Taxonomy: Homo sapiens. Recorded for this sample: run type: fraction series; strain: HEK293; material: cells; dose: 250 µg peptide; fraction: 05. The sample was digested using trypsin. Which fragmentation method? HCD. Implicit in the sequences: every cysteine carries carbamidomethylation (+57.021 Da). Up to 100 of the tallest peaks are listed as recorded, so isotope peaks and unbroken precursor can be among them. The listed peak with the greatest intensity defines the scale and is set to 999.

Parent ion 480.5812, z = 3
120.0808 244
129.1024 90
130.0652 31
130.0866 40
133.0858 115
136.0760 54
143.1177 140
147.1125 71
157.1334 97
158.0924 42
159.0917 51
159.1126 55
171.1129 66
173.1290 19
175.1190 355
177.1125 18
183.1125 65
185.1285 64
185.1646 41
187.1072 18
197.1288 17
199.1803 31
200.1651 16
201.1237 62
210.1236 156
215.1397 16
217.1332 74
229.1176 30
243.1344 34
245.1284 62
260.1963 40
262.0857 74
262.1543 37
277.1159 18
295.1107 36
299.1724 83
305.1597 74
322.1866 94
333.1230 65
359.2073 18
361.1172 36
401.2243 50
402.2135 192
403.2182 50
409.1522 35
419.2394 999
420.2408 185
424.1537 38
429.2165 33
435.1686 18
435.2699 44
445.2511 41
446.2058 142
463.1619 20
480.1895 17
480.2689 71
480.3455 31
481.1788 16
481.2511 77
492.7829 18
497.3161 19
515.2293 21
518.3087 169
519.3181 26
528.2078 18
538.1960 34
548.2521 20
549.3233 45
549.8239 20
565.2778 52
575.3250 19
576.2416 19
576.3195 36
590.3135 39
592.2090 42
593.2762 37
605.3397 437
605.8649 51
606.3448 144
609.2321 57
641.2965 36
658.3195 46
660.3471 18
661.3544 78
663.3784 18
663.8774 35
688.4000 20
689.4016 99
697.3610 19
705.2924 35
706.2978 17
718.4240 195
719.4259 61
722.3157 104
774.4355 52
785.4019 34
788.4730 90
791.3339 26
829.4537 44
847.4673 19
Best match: IANM[Oxidation]FELSVPFR
P(correct): 0.99
Mods: oxidation on M4; Chemical formula: C66H102N16O18S; Monoisotopic mass: 1438.7279 Da; Precursor mass error: -4.2 ppm; Explained intensity: 68%; Cleavages seen: 10 of 11; From protein: Dedicator of cytokinesis protein 7 (DOCK7, Q96N67)
Fragment annotation: [(419.24, "y(3)"), (605.34, "y(5)"), (175.12, "y(1)"), (120.08, "imm(F)"), (718.42, "y(6)"), (402.21, "y(3)-NH3"), (420.24, "y(3) 13C"), (518.31, "y(4)"), (210.12, "y(3)^2"), (606.34, "y(5) 13C"), (446.21, "b(4)"), (722.32, "b(6)"), (157.13, "a(2)"), (322.19, "y(2)"), (299.17, "b(3)"), (262.09, "int. NM[Oxidation]"), (305.16, "y(2)-NH3"), (217.13, "int. PF-CO"), (333.12, "int. ANM[Oxidation]"), (183.11, "int. LS-H2O"), (185.13, "b(2)"), (245.13, "int. PF"), (201.12, "int. LS"), (719.43, "y(6) 13C"), (159.11, "int. SV-CO"), (565.28, "a(5)"), (403.22, "y(3)-NH3 13C"), (658.32, "b(6)-CH4SO"), (829.45, "y(7)-H2O"), (158.09, "y(1)-NH3"), (424.15, "int. M[Oxidation]FE"), (593.28, "b(5)"), (295.11, "int. M[Oxidation]F"), (409.15, "int. NM[Oxidation]F"), (705.29, "b(6)-NH3"), (538.20, "int. NM[Oxidation]FE"), (243.13, "int. EL"), (847.47, "y(7)"), (173.13, "int. LS-CO"), (187.11, "int. SV"), (277.12, "int. FE"), (197.13, "int. VP"), (706.30, "b(6)-NH3 13C"), (480.19, "int. ANM[Oxidation]F"), (215.14, "int. EL-CO")]